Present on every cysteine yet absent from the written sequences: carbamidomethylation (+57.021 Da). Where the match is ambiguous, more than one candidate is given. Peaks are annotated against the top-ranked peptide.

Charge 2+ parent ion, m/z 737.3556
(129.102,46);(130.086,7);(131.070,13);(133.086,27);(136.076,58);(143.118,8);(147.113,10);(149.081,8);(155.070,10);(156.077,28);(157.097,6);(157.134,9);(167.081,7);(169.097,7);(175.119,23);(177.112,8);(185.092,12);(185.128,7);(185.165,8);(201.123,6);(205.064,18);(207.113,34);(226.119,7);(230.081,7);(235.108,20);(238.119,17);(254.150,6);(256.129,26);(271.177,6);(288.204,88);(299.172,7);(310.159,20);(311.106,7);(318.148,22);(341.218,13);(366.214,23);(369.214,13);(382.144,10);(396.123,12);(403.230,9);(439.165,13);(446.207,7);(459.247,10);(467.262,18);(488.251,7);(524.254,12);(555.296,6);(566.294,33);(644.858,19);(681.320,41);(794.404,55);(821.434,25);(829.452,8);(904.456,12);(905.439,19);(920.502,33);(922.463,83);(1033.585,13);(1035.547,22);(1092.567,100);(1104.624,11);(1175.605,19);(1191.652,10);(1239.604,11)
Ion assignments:
immonium Y: 136.076
y1: 175.119
internal M(ox)G: 205.064
a2: 207.113
b2: 235.108
y2-NH3: 271.177
y2: 288.204
internal GLQ: 299.172
internal YM(ox): 311.106
internal M(ox)GL: 318.148
b3: 382.144
y3: 403.230
b4: 439.165
internal M(ox)GLQ: 446.207
b5-CH4SO: 488.251
y4: 566.294
y5: 681.320
y6: 794.404
y7-H2O: 904.456
y7-NH3: 905.439
y7: 922.463
y8: 1035.547
y9: 1092.567
y10-CH4SO: 1175.605
y10: 1239.604
Candidate peptides:
  AYM(ox)GLQIDYDLR: confident
Modified residues: oxidation on M3 | Formula: C65H100N16O21S | Monoisotopic mass: 1472.6970 Da | Intensity explained: 57% | Observed mass: 1472.697 Da | Order not fixed by the main ion series: A1-Y2

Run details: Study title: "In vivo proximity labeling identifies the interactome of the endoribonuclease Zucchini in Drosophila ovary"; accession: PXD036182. This sample is of Drosophila melanogaster origin. Ovaries lysed in SDS, acetone precipitated, urea denatured, reduced, alkylated, trypsin digested; biotinylated peptides enriched on streptavidin beads and eluted with acetonitrile/TFA; label-free LC-MS/MS on Orbitrap Eclipse. The sample: material: ovary; genotype: transgenic Zucchini-TurboID; treatment: bait: Zucchini-TurboID; extract: streptavidin-enriched biotinylated peptides. For digestion, trypsin was used. Acquisition details: instrument Orbitrap Eclipse, fragmentation HCD.